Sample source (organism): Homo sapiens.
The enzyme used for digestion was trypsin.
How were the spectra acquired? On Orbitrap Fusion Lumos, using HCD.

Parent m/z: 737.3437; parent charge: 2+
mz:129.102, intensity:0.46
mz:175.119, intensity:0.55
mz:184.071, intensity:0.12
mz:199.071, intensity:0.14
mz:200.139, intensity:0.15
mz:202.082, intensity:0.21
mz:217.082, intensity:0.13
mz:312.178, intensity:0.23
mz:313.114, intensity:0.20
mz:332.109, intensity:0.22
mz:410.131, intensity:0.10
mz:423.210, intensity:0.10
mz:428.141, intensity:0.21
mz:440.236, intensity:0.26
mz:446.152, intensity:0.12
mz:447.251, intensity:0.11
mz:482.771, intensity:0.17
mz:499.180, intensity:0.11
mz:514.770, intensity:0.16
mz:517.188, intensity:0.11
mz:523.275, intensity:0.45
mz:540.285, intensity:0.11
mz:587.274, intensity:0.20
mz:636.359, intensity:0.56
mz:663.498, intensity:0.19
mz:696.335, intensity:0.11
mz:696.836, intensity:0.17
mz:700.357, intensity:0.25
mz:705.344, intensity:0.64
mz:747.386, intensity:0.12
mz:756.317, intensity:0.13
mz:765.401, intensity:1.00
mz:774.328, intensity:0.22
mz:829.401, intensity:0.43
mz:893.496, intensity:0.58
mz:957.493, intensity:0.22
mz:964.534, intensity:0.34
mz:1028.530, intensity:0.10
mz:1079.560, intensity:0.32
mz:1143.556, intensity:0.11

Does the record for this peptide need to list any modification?
Yes, it has oxidation on M10.

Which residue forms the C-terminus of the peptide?
Arginine [R].

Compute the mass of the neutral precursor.
1472.673 Da; that is (m/z − 1.00728) times 2.

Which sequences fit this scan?
GGSEDAKEIM[Oxidation]QHR [0.99]

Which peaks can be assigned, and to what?
175.119 is y(1), 184.071 is b(3)-18, 202.082 is b(3), 312.178 is y(2), 313.114 is b(4)-18, 332.109 is int SED, 423.210 is y(3)-17, 428.141 is b(5)-18, 440.236 is y(3), 446.152 is b(5), 482.771 is y(8)-64^2, 499.180 is b(6)-18, 514.770 is y(8)^2, 517.188 is b(6), 523.275 is y(4)-64, 587.274 is y(4), 636.359 is y(5)-64, 700.357 is y(5), 705.344 is precursor-64^2, 756.317 is b(8)-18, 765.401 is y(6)-64, 774.328 is b(8), 829.401 is y(6), 893.496 is y(7)-64, 957.493 is y(7), 964.534 is y(8)-64, 1028.530 is y(8), 1079.560 is y(9)-64, 1143.556 is y(9)